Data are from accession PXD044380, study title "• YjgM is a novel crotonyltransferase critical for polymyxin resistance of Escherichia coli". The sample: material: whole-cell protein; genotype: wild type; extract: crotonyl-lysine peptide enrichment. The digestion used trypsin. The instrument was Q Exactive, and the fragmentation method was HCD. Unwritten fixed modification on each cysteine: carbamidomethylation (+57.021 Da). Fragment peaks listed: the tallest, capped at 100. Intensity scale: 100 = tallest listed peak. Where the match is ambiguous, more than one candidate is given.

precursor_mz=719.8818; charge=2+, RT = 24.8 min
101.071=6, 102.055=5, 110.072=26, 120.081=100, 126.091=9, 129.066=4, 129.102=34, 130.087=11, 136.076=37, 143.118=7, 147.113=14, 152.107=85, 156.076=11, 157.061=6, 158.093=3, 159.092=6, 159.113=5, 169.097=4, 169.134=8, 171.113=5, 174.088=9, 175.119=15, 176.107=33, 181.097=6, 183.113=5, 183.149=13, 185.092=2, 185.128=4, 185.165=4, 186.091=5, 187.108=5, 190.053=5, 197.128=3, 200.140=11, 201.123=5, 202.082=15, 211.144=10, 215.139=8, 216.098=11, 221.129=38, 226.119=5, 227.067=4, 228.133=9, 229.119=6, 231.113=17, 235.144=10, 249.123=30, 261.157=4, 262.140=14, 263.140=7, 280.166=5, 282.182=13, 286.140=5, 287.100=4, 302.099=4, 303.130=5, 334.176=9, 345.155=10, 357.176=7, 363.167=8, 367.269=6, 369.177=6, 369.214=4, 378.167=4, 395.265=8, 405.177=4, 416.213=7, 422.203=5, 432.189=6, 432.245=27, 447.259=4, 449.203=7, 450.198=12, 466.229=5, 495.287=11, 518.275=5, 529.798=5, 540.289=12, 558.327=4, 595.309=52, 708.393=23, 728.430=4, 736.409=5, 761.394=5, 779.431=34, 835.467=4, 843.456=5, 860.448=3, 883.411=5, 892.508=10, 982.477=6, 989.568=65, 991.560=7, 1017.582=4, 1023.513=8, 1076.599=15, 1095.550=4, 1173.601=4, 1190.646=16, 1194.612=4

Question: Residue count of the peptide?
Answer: 12 residues.

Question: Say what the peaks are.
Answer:
m/z 147.11: y1
m/z 262.14: y2
m/z 432.25: y3
m/z 595.31: y4
m/z 708.39: y5
m/z 779.43: y6
m/z 892.51: y7
m/z 989.57: y8
m/z 495.29: y8^2
m/z 1076.60: y9
m/z 1190.65: y10
m/z 249.12: b2
m/z 363.17: b3
m/z 450.20: b4
m/z 129.10: y1-18
m/z 130.09: y1-17
m/z 529.80: y9-18^2
m/z 231.11: b2-18
m/z 345.16: b3-18
m/z 432.19: b4-18
m/z 221.13: a2
m/z 422.20: a4
m/z 174.09: int. NS-28
m/z 183.15: int. PL-28
m/z 185.09: int. SP
m/z 185.13: int. LA
m/z 202.08: int. NS
m/z 211.14: int. PL
m/z 216.10: int. TN
m/z 282.18: int. PLA
m/z 286.14: int. K[+42.0106]D
m/z 303.13: int. TNS
m/z 334.18: int. YK[+42.0106]
m/z 369.21: int. SPLA
m/z 395.27: int. PLAI
m/z 447.26: int. IYK[+42.0106]
m/z 449.20: int. YK[+42.0106]D
m/z 558.33: int. PLAIY
m/z 728.43: int. PLAIYK[+42.0106]
m/z 120.08: immonium F
m/z 126.09: immonium K(ac)-17
m/z 136.08: immonium Y
m/z 143.12: immonium K(ac)

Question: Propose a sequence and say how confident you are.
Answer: FTNSPLAIYK[+42.0106]DK (confidence 90%)

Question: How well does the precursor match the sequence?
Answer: Calculated m/z 719.8825 implies an error of -0.9 ppm.

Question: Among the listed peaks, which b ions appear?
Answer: b2, b3 and b4.